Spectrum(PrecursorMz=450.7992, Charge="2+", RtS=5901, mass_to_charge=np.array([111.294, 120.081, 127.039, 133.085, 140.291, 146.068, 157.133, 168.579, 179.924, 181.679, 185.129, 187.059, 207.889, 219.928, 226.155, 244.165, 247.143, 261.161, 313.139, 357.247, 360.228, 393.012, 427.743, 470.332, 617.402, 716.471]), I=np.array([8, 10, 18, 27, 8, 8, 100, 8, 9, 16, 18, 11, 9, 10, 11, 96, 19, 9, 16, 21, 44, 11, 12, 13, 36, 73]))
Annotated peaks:
y2 +PK	244.165
y3 +L	357.247
y4 +L	470.332
y5 +F	617.402
y6 +V	716.471
b2 +AI	185.129
y2-H2O	226.155
a2	157.133
internal VF	247.143
internal FL	261.161
internal IVF	360.228
F immonium	120.081
What it could be:
#1 AIVFLLPK [0.99]
Mods: none
Monoisotopic mass: 899.5844 Da
Error: -0.6 ppm
Explained intensity: 73%
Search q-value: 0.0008

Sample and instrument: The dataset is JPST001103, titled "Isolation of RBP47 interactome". Species of origin: Arabidopsis thaliana. Leaf extracts immunoprecipitated with anti-GFP magnetic beads (µMACS), on-bead trypsin digestion, stage-tip desalting; nanoLC C18 (Waters BEH, 25 cm) on Orbitrap Eclipse, DDA HCD, label-free iBAQ quantification in MaxQuant. The sample: material: leaf; extract: anti-GFP immunoprecipitate, on-bead tryptic digest. The proteins were cleaved with trypsin.